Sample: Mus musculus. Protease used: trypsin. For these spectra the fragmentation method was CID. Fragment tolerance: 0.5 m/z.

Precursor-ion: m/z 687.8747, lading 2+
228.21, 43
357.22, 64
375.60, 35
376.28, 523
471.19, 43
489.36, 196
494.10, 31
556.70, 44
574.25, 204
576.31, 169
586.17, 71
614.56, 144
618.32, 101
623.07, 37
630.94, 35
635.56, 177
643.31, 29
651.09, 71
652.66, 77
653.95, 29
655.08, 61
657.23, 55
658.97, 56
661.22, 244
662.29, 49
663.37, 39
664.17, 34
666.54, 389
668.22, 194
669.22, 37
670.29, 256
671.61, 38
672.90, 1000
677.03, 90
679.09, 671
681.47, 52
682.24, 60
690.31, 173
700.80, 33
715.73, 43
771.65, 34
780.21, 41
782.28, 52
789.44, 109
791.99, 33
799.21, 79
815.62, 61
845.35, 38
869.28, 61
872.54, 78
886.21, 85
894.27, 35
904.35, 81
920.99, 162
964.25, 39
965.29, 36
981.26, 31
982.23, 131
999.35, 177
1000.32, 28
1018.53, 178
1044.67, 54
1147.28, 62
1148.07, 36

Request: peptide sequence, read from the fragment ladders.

Converting the precursor at m/z 687.8747 (2+) to neutral mass gives 1373.735 Da.

From the C-terminus, the y series, with water plus one proton (19.018) as its origin:
y1 376.28: +357.26 = K(+229.16)
y2 489.36: +113.08 = L/I
y3 576.31: +86.95 = S
y4 690.31: +114.00 = N
y5 789.44: +99.13 = V
y6 904.35: +114.91 = D
y7 1018.53: +114.18 = N
Remaining mass between the last y ion and MH+: 356.21 = a gap that this step does not resolve

b series read N-terminus first; origin at a proton (1.007):
b2 228.21: +227.20 = maybe A + R, or L/I + N, or Q + V; order not shown
b3 357.22: +129.01 = E
b5 586.17: +228.95 = maybe D + N, or Q + T; order not shown
b7 799.21: +213.04 = maybe G + R, or N + V; order not shown
b8 886.21: +87.00 = S
b9 999.35: +113.14 = L/I
Delta mass, final b ion to full peptide (MH+ minus water): 357.38 = K(+229.16)

Combined: [227.20 Da]ENDVNSLK[+229.1629]. These steps give only the mass of each gap. Each L may be isoleucine.

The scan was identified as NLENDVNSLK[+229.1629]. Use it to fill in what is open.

227.20 Da is NL, whose residues add up to 227.127.
Total: 1373.735 Da calculated, 1373.735 Da from the precursor.

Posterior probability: 99%
Identified fragments: 376.28 (y1) | 489.36 (y2) | 576.31 (y3) | 690.31 (y4) | 789.44 (y5) | 904.35 (y6) | 1018.53 (y7) | 574.25 (y8(2+)) | 630.94 (y9(2+)) | 228.21 (b2) | 357.22 (b3) | 586.17 (b5) | 799.21 (b7) | 886.21 (b8) | 999.35 (b9) | 668.22 (b6-NH3) | 782.28 (b7-NH3) | 869.28 (b8-NH3) | 981.26 (b9-H2O) | 982.23 (b9-NH3) | 657.23 (a6) | 679.09 (precursor-H2O(2+)) | 669.22 (b6-NH3+i)